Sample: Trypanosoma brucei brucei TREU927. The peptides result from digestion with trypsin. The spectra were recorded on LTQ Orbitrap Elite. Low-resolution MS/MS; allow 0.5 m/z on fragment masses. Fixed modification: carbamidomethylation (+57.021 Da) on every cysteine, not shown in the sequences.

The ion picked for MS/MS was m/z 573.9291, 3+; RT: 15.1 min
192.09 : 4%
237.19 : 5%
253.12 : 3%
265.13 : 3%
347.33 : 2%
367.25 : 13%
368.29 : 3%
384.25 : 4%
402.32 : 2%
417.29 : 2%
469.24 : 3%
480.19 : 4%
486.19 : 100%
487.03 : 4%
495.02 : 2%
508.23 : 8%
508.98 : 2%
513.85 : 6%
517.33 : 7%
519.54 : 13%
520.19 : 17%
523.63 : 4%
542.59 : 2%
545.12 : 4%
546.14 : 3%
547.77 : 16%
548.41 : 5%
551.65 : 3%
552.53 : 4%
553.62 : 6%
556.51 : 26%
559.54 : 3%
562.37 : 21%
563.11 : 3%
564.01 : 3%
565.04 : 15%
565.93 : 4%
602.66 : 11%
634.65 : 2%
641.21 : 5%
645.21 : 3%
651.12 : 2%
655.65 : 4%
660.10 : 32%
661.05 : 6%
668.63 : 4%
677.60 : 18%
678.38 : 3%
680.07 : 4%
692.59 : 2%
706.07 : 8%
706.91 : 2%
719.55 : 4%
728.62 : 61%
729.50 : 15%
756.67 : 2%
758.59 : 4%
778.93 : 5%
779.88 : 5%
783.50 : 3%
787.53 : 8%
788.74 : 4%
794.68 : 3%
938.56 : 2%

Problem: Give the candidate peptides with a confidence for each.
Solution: YTHDTYRPFGDGYK
Confidence: 0.99

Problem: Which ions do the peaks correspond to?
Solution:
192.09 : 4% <?>
237.19 : 5% <a2>
253.12 : 3% <?>
265.13 : 3% <b2>
347.33 : 2% <?>
367.25 : 13% <y3>
368.29 : 3% <y3 isotope>
384.25 : 4% <?>
402.32 : 2% <b3>
417.29 : 2% <?>
469.24 : 3% <b7++>
480.19 : 4% <?>
486.19 : 100% <y12+++>
487.03 : 4% <?>
495.02 : 2% <?>
508.23 : 8% <?>
508.98 : 2% <?>
513.85 : 6% <?>
517.33 : 7% <b4>
519.54 : 13% <?>
520.19 : 17% <?>
523.63 : 4% <?>
542.59 : 2% <?>
545.12 : 4% <?>
546.14 : 3% <?>
547.77 : 16% <?>
548.41 : 5% <?>
551.65 : 3% <?>
552.53 : 4% <?>
553.62 : 6% <?>
556.51 : 26% <?>
559.54 : 3% <?>
562.37 : 21% <?>
563.11 : 3% <?>
564.01 : 3% <?>
565.04 : 15% <?>
565.93 : 4% <?>
602.66 : 11% <y10++>
634.65 : 2% <?>
641.21 : 5% <?>
645.21 : 3% <?>
651.12 : 2% <?>
655.65 : 4% <?>
660.10 : 32% <y11++>
661.05 : 6% <?>
668.63 : 4% <?>
677.60 : 18% <b11++>
678.38 : 3% <?>
680.07 : 4% <?>
692.59 : 2% <?>
706.07 : 8% <?>
706.91 : 2% <?>
719.55 : 4% <?>
728.62 : 61% <y12++>
729.50 : 15% <?>
756.67 : 2% <?>
758.59 : 4% <?>
778.93 : 5% <?>
779.88 : 5% <?>
783.50 : 3% <y7>
787.53 : 8% <b13++>
788.74 : 4% <?>
794.68 : 3% <?>
938.56 : 2% <?>